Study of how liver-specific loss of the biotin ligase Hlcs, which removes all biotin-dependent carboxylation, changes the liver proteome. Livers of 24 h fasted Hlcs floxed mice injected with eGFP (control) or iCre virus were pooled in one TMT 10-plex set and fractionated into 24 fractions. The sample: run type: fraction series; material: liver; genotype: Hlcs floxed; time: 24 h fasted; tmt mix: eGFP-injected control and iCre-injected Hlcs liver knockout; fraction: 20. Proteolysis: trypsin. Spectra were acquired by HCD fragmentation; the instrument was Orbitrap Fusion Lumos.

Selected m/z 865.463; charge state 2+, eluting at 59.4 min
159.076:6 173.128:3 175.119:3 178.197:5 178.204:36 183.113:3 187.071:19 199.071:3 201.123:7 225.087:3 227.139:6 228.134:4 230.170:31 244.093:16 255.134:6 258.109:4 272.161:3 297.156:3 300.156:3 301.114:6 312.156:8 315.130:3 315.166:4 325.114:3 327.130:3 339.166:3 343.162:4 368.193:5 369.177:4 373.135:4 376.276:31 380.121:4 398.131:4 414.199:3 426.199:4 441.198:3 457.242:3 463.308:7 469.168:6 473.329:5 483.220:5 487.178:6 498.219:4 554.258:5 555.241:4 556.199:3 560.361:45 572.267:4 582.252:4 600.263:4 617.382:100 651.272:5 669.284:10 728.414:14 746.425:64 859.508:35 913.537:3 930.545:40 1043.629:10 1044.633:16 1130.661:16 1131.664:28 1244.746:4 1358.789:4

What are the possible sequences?
- DAGEGGLSLAIEGPSK[TMT6plex] (prob. 99%)

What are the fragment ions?
a2: 159.08
int(LS-CO): 173.13
int(LS-H2O): 183.11
b2: 187.07
int(LS): 201.12
int(GGL): 228.13
tag ion: 230.17
b3: 244.09
int(AGE): 258.11
int(SLA): 272.16
int(IEG): 300.16
int(GEGG): 301.11
int(AGEG): 315.13
int(GGLS): 315.17
b4: 373.14
y1: 376.28
y2: 463.31
b6-H2O: 469.17
b6: 487.18
y3: 560.36
a7: 572.27
b7-H2O: 582.25
b7: 600.26
y4: 617.38
b8-H2O: 669.28
y5-H2O: 728.41
y5: 746.43
y6: 859.51
y7: 930.55
y8: 1043.63
y9: 1130.66